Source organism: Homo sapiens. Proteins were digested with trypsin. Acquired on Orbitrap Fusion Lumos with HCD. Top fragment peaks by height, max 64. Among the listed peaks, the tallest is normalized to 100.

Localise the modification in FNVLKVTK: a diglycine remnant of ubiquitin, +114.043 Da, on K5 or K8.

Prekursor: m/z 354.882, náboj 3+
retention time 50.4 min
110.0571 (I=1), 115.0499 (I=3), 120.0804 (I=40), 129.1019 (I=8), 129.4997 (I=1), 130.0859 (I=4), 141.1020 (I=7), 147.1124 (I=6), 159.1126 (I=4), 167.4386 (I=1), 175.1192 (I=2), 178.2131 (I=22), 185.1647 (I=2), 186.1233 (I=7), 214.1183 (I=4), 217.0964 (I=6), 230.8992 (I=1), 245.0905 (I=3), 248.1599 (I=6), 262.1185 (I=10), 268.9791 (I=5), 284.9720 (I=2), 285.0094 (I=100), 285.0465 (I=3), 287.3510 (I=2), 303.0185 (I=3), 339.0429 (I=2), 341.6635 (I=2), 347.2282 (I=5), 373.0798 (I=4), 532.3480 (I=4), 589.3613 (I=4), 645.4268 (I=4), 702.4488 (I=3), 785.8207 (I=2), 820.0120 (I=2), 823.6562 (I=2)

A fit to y1 at 147.1124, y2 at 248.1599 and y3 at 347.2282 is obtained with K5 and not with K8. The site is K5: FNVLK(gg)VTK.

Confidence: 99%
Identified fragments: {"y1 +K": 147.1124, "y2 +T": 248.1599, "y3 +V": 347.2282, "y4 +K(gg)": 589.3613, "y5 +L": 702.4488, "b2 +FN": 262.1185, "y1-H2O": 129.1019, "y1-NH3": 130.0859, "b2-NH3": 245.0905, "imm(F)": 120.0804}